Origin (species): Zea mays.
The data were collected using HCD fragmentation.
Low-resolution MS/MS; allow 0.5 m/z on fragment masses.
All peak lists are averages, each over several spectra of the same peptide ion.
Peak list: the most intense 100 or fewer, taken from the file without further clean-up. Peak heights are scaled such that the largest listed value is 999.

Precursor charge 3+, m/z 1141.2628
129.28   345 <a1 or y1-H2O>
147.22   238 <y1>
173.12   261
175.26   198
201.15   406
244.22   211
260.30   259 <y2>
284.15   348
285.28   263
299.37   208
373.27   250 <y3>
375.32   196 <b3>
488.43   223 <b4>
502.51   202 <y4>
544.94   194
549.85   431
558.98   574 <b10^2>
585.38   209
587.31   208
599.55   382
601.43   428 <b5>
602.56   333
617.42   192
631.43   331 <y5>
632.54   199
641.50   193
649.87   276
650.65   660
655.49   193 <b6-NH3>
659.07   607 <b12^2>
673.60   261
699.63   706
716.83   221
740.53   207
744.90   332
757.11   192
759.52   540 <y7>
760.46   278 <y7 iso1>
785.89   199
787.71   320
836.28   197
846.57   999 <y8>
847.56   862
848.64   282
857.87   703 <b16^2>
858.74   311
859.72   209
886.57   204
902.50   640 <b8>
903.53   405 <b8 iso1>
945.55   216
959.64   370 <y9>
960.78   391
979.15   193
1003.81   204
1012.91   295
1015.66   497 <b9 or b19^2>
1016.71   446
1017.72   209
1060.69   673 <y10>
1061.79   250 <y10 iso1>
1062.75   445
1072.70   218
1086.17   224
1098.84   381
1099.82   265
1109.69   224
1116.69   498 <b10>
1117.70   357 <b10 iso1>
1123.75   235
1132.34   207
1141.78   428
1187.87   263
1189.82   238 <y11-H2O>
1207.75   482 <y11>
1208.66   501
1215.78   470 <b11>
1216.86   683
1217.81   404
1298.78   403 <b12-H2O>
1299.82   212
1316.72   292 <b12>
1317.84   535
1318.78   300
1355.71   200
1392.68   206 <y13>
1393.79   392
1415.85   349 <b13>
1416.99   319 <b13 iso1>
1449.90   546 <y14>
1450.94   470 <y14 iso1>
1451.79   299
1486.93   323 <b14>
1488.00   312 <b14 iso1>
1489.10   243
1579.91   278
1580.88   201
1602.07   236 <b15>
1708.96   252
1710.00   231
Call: RFALLADDLTVTVAN[+0.9840]IEEGGQFTISGAEEILK (prob. 65%); else RFALLADDLTVTVANIEEGGQ[+0.9840]FTISGAEEILK (prob. 30%)
Too few site-determining ions to place the modification firmly.